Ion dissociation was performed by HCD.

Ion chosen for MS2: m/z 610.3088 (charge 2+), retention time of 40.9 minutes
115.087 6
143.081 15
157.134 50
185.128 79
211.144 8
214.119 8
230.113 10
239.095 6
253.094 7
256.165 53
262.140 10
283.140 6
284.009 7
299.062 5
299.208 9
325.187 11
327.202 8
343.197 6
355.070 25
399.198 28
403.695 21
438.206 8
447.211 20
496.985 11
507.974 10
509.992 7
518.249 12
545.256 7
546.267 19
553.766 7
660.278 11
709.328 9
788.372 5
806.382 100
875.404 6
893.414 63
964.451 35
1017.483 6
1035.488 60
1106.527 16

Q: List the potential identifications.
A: LAAASPYFHDK
Assignment confidence: 0.99

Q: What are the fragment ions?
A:
* 262.140 = y2
* 399.198 = y3
* 546.267 = y4
* 709.328 = y5
* 806.382 = y6
* 403.695 = y6 2+
* 893.414 = y7
* 447.211 = y7 2+
* 964.451 = y8
* 1035.488 = y9
* 518.249 = y9 2+
* 1106.527 = y10
* 553.766 = y10 2+
* 185.128 = b2
* 256.165 = b3
* 327.202 = b4
* 788.372 = y6-H2O
* 875.404 = y7-H2O
* 438.206 = y7-H2O 2+
* 1017.483 = y9-H2O
* 545.256 = y10-NH3 2+
* 157.134 = a2
* 299.208 = a4
* 115.087 = internal AA-CO
* 143.081 = internal AA
* 214.119 = internal AAA
* 230.113 = internal AAS
* 253.094 = internal HD
* 660.278 = internal PYFHD

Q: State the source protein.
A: Zinc finger and BTB domain-containing protein 9 (ZBTB9, Q96C00), residues 66 to 76.

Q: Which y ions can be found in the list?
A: y2, y3, y4, y5, y6, y7, y8, y9 and y10.